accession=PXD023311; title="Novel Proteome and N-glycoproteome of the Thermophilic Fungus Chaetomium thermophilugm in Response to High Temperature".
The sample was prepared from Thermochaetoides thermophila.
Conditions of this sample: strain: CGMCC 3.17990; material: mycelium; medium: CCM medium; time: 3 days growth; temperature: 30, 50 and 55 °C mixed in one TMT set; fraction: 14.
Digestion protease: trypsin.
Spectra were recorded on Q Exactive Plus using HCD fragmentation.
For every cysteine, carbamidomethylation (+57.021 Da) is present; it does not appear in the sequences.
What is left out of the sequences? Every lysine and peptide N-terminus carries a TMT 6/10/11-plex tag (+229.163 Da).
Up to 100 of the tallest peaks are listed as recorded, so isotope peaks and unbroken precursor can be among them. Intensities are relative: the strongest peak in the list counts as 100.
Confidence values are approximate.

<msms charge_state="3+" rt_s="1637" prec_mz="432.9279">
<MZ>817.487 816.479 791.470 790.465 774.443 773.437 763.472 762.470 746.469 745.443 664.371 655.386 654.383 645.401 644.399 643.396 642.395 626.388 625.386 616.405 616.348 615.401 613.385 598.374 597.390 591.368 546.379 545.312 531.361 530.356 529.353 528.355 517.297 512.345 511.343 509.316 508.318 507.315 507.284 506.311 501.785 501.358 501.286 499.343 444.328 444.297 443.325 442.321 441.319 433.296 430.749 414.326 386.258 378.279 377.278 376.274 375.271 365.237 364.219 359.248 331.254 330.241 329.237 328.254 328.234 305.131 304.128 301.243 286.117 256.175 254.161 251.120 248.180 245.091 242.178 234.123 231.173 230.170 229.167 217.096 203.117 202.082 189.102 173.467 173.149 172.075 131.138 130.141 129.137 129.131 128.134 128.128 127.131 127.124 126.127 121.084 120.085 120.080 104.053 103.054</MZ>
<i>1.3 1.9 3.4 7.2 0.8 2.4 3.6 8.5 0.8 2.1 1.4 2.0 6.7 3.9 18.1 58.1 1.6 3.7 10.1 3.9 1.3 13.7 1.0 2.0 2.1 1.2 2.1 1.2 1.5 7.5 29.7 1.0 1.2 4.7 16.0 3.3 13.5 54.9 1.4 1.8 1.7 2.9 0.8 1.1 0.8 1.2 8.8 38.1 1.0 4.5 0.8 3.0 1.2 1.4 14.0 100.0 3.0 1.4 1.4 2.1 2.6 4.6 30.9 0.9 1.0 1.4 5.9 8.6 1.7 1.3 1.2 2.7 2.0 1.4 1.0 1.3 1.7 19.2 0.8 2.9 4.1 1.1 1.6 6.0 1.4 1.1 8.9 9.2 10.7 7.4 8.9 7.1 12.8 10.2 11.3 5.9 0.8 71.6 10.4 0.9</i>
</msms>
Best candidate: VLSNFMK (confidence 99%)
Elemental formula: C54[13C]8H103N11[15N]2O14S
Calculated monoisotopic mass: 1295.7677 Da
Matched intensity: 88%
Protein match: Proteasome subunit alpha type (CTHT_0028210, G0S7I0)
Residues: 72-78
Organism: Chaetomium thermophilum
Precursor neutral mass: 1295.762 Da
Fragment ions:
y1 376.274
y2 507.315
y2++ 254.161
y3 654.383
b1 329.237
b2 442.321
b3 529.353
b4 643.396
b5 790.465
y1-NH3 359.248
b3-H2O 511.343
b4-H2O 625.386
b5-NH3 773.437
a1 301.243
a2 414.326
a3 501.358
a4 615.401
a5 762.470
int(SN) 202.082
immonium M 104.053
immonium F 120.080
intact tag 230.170
reporter ion 126.127
reporter ion 127.124
reporter ion 127.131
reporter ion 128.128
reporter ion 128.134
reporter ion 129.131
reporter ion 129.137
reporter ion 130.141
reporter ion 131.138
immonium F isotope 121.084
intact tag isotope 231.173
b1 isotope 330.241
y1 isotope 377.278
y1 2nd isotope 378.279
b2 isotope 443.325
b2 2nd isotope 444.328
y2 isotope 508.318
b3-H2O isotope 512.345
b3 isotope 530.356
b3 2nd isotope 531.361
a4 isotope 616.405
b4-H2O isotope 626.388
b4 isotope 644.399
b4 2nd isotope 645.401
y3 isotope 655.386
a5 isotope 763.472
b5-NH3 isotope 774.443
b5 isotope 791.470